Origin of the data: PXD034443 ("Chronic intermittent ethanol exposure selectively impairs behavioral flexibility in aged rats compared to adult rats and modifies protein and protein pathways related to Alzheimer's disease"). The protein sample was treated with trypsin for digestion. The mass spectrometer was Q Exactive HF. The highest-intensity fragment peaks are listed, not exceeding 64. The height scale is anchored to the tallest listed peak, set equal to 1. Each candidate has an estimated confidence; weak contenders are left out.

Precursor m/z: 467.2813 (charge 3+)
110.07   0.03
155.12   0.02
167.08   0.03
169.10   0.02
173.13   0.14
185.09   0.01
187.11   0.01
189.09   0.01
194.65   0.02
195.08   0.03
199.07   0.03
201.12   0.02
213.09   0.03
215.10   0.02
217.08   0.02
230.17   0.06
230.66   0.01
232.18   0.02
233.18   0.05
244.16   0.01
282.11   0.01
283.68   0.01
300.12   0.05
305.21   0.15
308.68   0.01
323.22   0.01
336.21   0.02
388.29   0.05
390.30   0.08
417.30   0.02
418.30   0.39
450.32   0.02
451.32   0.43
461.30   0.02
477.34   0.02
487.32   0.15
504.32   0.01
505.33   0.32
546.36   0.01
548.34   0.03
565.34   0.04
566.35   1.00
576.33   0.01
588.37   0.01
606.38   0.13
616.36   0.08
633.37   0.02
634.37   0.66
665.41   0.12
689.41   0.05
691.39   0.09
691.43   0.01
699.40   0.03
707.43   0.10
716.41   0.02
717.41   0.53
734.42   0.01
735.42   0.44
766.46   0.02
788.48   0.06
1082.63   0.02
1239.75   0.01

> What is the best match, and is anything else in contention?
(+304.21)-LSETVDK(+304.21) (prob. 0.99)

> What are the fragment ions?
int. TV-28	173.13
int. VD-28	187.11
int. SE-28	189.09
int. SE-18	199.07
int. TV	201.12
int. VD	215.10
int. SE	217.08
y2(2+)	283.68
tag ion	305.21
a1	390.30
b1	418.30
y1	451.32
a2	477.34
b2-18	487.32
b2	505.33
y2-18	548.34
y2	566.35
a3	606.38
b3-18	616.36
b3	634.37
y3	665.41
a4	707.43
b4-18	717.41
b4	735.42
y4	766.46

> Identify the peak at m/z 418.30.
The peak at m/z 418.30 comes from b1, that is, the first residue (L), charge 1+.

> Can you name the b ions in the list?
b1, b2, b3 and b4.

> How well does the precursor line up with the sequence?
Computed m/z 467.2811, giving +0.4 ppm error.